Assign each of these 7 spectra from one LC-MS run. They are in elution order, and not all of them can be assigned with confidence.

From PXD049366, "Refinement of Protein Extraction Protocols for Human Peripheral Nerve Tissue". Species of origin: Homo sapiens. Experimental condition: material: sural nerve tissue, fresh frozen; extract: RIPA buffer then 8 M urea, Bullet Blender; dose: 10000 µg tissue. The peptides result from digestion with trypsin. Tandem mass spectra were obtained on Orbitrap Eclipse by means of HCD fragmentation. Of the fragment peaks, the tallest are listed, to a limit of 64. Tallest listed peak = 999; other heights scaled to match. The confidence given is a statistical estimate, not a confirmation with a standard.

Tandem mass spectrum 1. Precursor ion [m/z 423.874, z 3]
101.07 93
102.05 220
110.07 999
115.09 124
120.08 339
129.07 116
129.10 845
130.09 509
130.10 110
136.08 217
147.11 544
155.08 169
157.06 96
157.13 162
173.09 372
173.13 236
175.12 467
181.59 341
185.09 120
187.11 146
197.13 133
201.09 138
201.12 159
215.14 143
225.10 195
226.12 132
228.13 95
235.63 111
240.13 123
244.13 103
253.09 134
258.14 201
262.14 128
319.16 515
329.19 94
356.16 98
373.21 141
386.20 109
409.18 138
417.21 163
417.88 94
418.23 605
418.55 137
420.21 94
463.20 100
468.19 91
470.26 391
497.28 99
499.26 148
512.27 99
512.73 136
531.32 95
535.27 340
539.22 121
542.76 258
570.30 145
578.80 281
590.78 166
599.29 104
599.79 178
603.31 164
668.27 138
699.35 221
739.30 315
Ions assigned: 101.07 Q immonium, 102.05 E immonium, 110.07 H immonium, 129.10 y1-H2O, 130.09 y1-NH3, 147.11 y1, 173.09 a2, 201.09 b2, 244.13 y2-H2O, 262.14 y2, 319.16 y3, 418.23 y4, 531.32 y5, 535.27 y10^2, 590.78 y11-H2O^2, 599.79 y11^2, 668.27 b6, 739.30 b7
Sequence: AESHDQALVGDK 0.99

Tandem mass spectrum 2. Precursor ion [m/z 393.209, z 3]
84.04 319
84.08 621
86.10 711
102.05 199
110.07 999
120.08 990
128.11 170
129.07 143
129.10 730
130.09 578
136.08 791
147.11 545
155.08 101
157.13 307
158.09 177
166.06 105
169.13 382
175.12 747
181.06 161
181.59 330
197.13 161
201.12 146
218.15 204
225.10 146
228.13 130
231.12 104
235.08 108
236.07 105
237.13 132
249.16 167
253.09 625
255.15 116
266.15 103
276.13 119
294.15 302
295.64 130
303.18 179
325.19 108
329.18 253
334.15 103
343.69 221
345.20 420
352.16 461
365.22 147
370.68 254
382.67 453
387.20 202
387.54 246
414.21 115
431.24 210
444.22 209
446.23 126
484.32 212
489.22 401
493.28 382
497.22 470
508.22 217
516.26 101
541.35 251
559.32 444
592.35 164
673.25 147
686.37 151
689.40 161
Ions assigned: 84.08 K-NH3 immonium, 110.07 H immonium, 120.08 F immonium, 129.10 y1-H2O, 130.09 y1-NH3, 147.11 y1, 201.12 y2-NH3, 218.15 y2, 225.10 a2, 228.13 int(VGA), 235.08 b2-H2O, 253.09 b2, 276.13 int(GAF), 325.19 int(PVGA), 334.15 b3-H2O, 345.20 y7^2, 352.16 b3, 365.22 y3, 387.54 precursor-NH3^3, 489.22 b4, 493.28 y5, 516.26 b10^2, 592.35 y6, 689.40 y7
Sequence: DHVHPVGAFAK 0.99

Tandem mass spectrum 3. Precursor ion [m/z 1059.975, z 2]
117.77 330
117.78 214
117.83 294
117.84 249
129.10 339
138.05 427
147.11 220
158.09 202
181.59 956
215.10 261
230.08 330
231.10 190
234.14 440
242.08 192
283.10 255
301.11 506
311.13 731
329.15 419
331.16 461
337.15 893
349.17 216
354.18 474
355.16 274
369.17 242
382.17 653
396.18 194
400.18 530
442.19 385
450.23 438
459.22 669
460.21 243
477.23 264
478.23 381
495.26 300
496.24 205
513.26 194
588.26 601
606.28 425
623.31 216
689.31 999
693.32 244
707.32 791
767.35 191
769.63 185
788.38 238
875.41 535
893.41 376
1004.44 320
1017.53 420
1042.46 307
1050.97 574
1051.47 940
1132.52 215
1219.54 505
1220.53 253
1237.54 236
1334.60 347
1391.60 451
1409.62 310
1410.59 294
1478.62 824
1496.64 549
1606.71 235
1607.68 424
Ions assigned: 129.10 y1-H2O, 147.11 y1, 215.10 b2, 230.08 int(DN), 231.10 int(TE), 234.14 y2, 242.08 int(SGN(-17.03)), 301.11 int(DNA), 311.13 b3-H2O, 329.15 b3, 331.16 y3-H2O, 349.17 y3, 382.17 b4-H2O, 400.18 b4, 459.22 y4-H2O, 460.21 y4-NH3, 477.23 y4, 495.26 b5-H2O, 496.24 b5-NH3, 513.26 b5, 588.26 y5-H2O, 606.28 y5, 623.31 b6-H2O, 689.31 y6-H2O, 707.32 y6, 788.38 y7-H2O, 875.41 y8-H2O, 893.41 y8, 1004.44 y9-H2O, 1050.97 precursor-H2O^2, 1051.47 precursor-NH3^2, 1132.52 y10-H2O, 1219.54 y11-H2O, 1220.53 y11-NH3, 1237.54 y11, 1391.60 y13, 1478.62 y14, 1496.64 b15-NH3, 1606.71 y15
Sequence: VDNALQSGN(-17.03)SQESVTEQDSK 0.60; else VDNALQSGNSQ(-17.03)ESVTEQDSK 0.10
The site of the modification is ambiguous.

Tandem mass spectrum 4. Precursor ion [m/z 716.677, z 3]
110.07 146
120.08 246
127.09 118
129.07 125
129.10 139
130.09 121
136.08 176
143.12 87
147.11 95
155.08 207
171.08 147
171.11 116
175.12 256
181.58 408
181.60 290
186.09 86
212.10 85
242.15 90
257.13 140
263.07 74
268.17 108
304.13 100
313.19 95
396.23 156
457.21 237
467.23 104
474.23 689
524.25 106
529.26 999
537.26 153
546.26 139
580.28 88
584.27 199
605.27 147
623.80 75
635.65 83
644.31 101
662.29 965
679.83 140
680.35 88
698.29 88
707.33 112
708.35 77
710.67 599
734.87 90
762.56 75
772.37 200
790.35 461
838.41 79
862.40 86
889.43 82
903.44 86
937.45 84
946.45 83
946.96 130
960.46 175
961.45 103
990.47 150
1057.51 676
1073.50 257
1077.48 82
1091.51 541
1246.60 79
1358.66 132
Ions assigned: 127.09 int(GP-CO), 129.07 b2, 143.12 int(GL-CO), 155.08 int(GP), 171.08 int(P(+15.99)G), 171.11 int(GL), 175.12 y1, 186.09 int(QG), 257.13 b4, 268.17 int(PGL), 457.21 y4-NH3, 467.23 b6, 474.23 y4, 524.25 b7, 529.26 y10^2, 605.27 y5, 662.29 y6, 710.67 precursor-H2O^3, 790.35 y7, 862.40 b11, 889.43 y19-NH3^2, 903.44 y8, 937.45 y20-H2O^2, 946.45 y20^2, 960.46 y9, 990.47 b13, 1057.51 y10, 1073.50 b14-H2O, 1091.51 b14, 1358.66 b17
Sequence: GAAGPP(+15.99)GPP(+15.99)GAAGTPGLQGMP(+15.99)GER 0.65

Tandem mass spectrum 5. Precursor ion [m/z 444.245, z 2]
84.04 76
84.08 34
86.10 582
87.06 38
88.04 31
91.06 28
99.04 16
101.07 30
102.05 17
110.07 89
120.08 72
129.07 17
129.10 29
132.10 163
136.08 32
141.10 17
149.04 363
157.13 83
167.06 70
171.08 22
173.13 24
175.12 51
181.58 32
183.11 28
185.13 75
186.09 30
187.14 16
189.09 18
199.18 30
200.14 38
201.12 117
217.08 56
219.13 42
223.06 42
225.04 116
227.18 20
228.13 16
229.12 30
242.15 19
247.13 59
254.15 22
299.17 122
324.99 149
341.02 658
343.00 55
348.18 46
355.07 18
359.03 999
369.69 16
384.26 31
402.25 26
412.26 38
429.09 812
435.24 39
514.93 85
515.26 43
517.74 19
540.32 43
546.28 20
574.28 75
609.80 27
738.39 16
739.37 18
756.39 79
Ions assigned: 84.04 Q-NH3 immonium, 86.10 L/I immonium, 87.06 N immonium, 88.04 D immonium, 101.07 Q immonium, 132.10 y1, 157.13 a2, 185.13 b2, 229.12 y2-H2O, 247.13 y2, 299.17 b3, 348.18 y3, 384.26 a4, 412.26 b4, 435.24 precursor-H2O^2, 540.32 b5, 756.39 b7
Sequence: IANLQTDL 0.85

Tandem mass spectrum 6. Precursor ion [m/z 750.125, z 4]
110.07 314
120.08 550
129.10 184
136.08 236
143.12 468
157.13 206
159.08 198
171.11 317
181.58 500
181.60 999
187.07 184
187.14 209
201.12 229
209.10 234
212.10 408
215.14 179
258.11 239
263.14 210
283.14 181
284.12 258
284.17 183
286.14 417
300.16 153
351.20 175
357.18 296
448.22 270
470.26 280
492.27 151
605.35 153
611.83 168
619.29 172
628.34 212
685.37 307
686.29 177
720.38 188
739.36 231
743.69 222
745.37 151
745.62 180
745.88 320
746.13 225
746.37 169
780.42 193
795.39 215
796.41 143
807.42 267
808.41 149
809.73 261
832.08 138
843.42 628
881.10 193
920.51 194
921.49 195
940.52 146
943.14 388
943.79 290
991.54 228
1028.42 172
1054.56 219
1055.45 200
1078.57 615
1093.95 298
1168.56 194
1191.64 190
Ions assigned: 110.07 H immonium, 129.10 y1-H2O, 143.12 a2, 171.11 b2, 258.11 int(ADA), 283.14 int(PNA), 284.17 y2, 286.14 b3, 300.16 int(DAL), 357.18 b4, 470.26 b5, 492.27 y4, 605.35 y5, 720.38 y6, 739.36 b8-H2O, 745.62 precursor-H2O^4, 745.88 precursor-NH3^4, 746.13 precursor-NH3^4 isotope, 807.42 y7, 809.73 y23^3, 843.42 y24^3, 881.10 y25^3, 920.51 y8, 943.14 y27^3, 991.54 y9, 1078.57 y10, 1191.64 y11
Sequence: VADALTN(+0.98)AVAHVDDMPNALSALSDLHAHK 0.45; else VADALTNAVAHVDDMPN(+0.98)ALSALSDLHAHK 0.35; else VADALTNAVAHVDDMPNALSALSDLHAHK as its M+1 isotope 0.05

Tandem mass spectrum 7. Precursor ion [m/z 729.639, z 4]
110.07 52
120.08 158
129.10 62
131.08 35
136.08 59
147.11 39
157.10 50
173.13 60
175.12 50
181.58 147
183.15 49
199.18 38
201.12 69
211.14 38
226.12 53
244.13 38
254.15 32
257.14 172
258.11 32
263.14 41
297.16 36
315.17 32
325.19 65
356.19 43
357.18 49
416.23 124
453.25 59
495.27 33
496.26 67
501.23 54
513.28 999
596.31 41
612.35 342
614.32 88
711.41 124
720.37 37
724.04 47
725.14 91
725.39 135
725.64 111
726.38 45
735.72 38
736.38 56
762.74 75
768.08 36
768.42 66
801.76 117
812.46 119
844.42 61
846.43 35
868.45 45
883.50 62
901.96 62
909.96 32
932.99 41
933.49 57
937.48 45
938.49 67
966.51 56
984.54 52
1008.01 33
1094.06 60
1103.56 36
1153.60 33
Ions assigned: 129.10 a2, 157.10 b2, 173.13 int(IS-CO), 175.12 y1, 183.15 int(IP-CO), 201.12 int(IS), 211.14 int(IP), 226.12 b3-H2O, 244.13 b3, 257.14 y5^2, 258.11 int(AAD), 297.16 b4-H2O, 315.17 b4, 325.19 int(PIN), 416.23 y4, 495.27 y5-H2O, 496.26 y5-NH3, 501.23 b6, 513.28 y5, 596.31 b7-H2O, 612.35 y6, 614.32 b7, 711.41 y7, 725.14 precursor-H2O^4, 725.39 precursor-NH3^4, 725.64 precursor-NH3^4 isotope, 812.46 y8, 883.50 y9, 932.99 y18^2, 933.49 y18^2 isotope, 938.49 b10, 984.54 y10
Sequence: VGSAADIPINISETDLSLLTATVVPPSGR + a sodium ion in place of a proton (+21.982 Da) (site open) 0.90